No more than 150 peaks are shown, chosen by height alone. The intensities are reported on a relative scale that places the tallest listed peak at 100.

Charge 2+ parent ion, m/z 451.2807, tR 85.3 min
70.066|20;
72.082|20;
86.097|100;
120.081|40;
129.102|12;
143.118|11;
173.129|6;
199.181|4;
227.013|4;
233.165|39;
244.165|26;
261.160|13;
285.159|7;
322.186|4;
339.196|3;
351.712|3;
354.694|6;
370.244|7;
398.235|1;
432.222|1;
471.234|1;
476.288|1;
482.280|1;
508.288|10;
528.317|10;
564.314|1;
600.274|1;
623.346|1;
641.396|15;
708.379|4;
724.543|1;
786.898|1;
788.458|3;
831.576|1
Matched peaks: [(70.066, "imm P"), (86.097, "imm L/I"), (120.081, "imm F"), (129.102, "y1-H2O"), (233.165, "a2"), (244.165, "y2"), (261.160, "b2"), (432.222, "int FIGN"), (528.317, "y5"), (641.396, "y6"), (788.458, "y7")]
Interpretation: LFIGNIPK, 65%
Observed mass: 900.547 Da

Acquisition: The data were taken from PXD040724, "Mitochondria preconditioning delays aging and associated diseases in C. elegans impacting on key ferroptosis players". Organism: Caenorhabditis elegans. Sample conditions: material: whole worms; extract: tryptic digest of worm lysate. Proteolysis was carried out with trypsin. Data acquired on Q Exactive.